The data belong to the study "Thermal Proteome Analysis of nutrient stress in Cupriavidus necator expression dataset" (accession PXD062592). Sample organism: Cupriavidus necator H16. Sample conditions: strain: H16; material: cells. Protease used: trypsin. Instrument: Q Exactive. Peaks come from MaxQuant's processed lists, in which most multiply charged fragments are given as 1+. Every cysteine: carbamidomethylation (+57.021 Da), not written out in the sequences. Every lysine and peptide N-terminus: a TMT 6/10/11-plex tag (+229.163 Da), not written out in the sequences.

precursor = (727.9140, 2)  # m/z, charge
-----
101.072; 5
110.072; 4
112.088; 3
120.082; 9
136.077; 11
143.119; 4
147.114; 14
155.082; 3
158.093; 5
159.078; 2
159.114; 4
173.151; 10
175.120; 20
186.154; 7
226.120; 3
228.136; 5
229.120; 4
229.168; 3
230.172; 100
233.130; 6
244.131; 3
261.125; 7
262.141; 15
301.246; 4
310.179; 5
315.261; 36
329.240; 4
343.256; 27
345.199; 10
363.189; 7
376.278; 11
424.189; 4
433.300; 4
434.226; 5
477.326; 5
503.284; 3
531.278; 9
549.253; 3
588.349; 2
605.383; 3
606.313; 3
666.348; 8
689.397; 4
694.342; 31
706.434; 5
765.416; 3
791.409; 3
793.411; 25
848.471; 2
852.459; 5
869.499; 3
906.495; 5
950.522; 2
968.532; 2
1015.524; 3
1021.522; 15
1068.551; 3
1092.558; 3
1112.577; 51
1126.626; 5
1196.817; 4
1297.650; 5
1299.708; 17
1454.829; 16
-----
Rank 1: IPYYTTIAGAR, probability 99%
Theoretical neutral mass: 1453.8132 Da
Mass error: +0.2 ppm
Backbone bonds with an ion: 7 of 10
Precursor neutral mass: 1453.813 Da
Order not fixed by the main ion series: I7-A10
Fragment matches:
-----
101.072; 5 [unknown]
110.072; 4 [unknown]
112.088; 3 [imm R-NH3]
120.082; 9 [unknown]
136.077; 11 [imm Y]
143.119; 4 [unknown]
147.114; 14 [unknown]
155.082; 3 [unknown]
158.093; 5 [y1-NH3]
159.078; 2 [unknown]
159.114; 4 [unknown]
173.151; 10 [unknown]
175.120; 20 [y1]
186.154; 7 [unknown]
226.120; 3 [unknown]
228.136; 5 [unknown]
229.120; 4 [unknown]
229.168; 3 [unknown]
230.172; 100 [whole tag]
233.130; 6 [unknown]
244.131; 3 [unknown]
261.125; 7 [unknown]
262.141; 15 [unknown]
301.246; 4 [unknown]
310.179; 5 [unknown]
315.261; 36 [a1]
329.240; 4 [unknown]
343.256; 27 [b1]
345.199; 10 [y7++]
363.189; 7 [unknown]
376.278; 11 [unknown]
424.189; 4 [int. PYY]
433.300; 4 [unknown]
434.226; 5 [unknown]
477.326; 5 [unknown]
503.284; 3 [unknown]
531.278; 9 [unknown]
549.253; 3 [unknown]
588.349; 2 [y6]
605.383; 3 [unknown]
606.313; 3 [unknown]
666.348; 8 [unknown]
689.397; 4 [y7]
694.342; 31 [unknown]
706.434; 5 [unknown]
765.416; 3 [unknown]
791.409; 3 [unknown]
793.411; 25 [unknown]
848.471; 2 [unknown]
852.459; 5 [y8]
869.499; 3 [unknown]
906.495; 5 [unknown]
950.522; 2 [b6-H2O]
968.532; 2 [b6]
1015.524; 3 [y9]
1021.522; 15 [unknown]
1068.551; 3 [unknown]
1092.558; 3 [unknown]
1112.577; 51 [y10]
1126.626; 5 [unknown]
1196.817; 4 [unknown]
1297.650; 5 [unknown]
1299.708; 17 [unknown]
1454.829; 16 [p]
-----